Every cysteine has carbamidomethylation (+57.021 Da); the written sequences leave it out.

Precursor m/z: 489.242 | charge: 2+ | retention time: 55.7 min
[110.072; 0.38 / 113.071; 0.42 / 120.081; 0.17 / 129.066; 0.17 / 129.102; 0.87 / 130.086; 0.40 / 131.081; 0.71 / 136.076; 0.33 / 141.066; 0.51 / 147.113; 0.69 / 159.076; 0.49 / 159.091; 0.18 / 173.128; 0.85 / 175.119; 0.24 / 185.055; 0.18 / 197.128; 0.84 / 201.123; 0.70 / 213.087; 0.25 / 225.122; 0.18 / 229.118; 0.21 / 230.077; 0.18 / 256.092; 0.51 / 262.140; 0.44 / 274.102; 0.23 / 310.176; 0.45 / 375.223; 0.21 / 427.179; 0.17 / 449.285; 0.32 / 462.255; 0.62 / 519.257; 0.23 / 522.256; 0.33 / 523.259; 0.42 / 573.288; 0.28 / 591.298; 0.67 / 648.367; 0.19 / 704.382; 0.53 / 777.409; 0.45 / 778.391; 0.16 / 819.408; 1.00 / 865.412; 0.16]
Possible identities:
* GTDLESLDK (99%)
PTMs: none; Elemental formula: C40H68N10O18; Intensity explained: 61%; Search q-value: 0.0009; Source protein: ATP-dependent zinc metalloprotease YME1L1 (Yme1l1, O88967); Location: 187-195; Species: Mus musculus; Order taken from the database: G1-T2
Fragment matches: y7 at 819.41; y1-H2O at 129.10; internal SL-CO at 173.13; a2 at 131.08; internal SL at 201.12; y1 at 147.11; y5 at 591.30; y4 at 462.26; y6 at 704.38; b3-H2O at 256.09; b2-H2O at 141.07; b2 at 159.08; y2 at 262.14; y1-NH3 at 130.09; y5-H2O at 573.29; b3 at 274.10; internal DL at 229.12; y3 at 375.22

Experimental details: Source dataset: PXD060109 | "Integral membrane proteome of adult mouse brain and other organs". Organism: Mus musculus. Sample details: genotype: wild type; material: kidney; extract: integral membrane fraction (carbonate-extracted); time: adult. Proteins were proteolysed with trypsin.